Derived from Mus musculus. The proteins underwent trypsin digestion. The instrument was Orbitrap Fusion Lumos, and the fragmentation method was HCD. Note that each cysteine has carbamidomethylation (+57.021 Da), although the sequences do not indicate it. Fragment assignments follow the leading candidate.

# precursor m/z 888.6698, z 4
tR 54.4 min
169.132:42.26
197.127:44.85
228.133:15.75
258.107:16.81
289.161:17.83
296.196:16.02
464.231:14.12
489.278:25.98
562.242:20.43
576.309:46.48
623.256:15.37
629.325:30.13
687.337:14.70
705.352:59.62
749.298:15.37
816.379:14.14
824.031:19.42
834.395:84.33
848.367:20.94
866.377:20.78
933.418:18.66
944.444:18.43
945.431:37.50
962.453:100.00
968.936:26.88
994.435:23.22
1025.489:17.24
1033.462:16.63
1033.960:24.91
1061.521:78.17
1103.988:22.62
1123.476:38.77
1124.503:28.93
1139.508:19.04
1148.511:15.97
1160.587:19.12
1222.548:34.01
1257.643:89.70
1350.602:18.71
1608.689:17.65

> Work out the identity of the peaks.
289.161 = y2; 489.278 = y4; 576.309 = y5; 705.352 = y6; 834.395 = y7; 962.453 = y8; 1061.521 = y9; 1160.587 = y10; 1257.643 = y11; 629.325 = y11++; 623.256 = b5; 866.377 = b8; 994.435 = b9; 1123.476 = b10; 562.242 = b10++; 1222.548 = b11; 1350.602 = b12; 1608.689 = b14; 933.418 = b16++; 968.936 = b17++; 1033.462 = b18++; 687.337 = y6-H2O; 816.379 = y7-H2O; 944.444 = y8-H2O; 945.431 = y8-NH3; 749.298 = b7-H2O; 848.367 = b8-H2O; 1103.988 = b20-NH3++; 169.132 = internal-PV-CO; 197.127 = internal-PV; 228.133 = internal-VQ; 258.107 = internal-QE; 296.196 = internal-PVV; 1033.960 = b18++ 13C

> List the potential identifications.
RGT[Phospho]VEGSVQEVQEEKEAEASAPVVQEESSINR (0.98)

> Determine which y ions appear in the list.
y2, y4, y5, y6, y7, y8, y9, y10 and y11.

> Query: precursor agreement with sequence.
Error in ppm: +2.2 (calculated m/z 888.6679).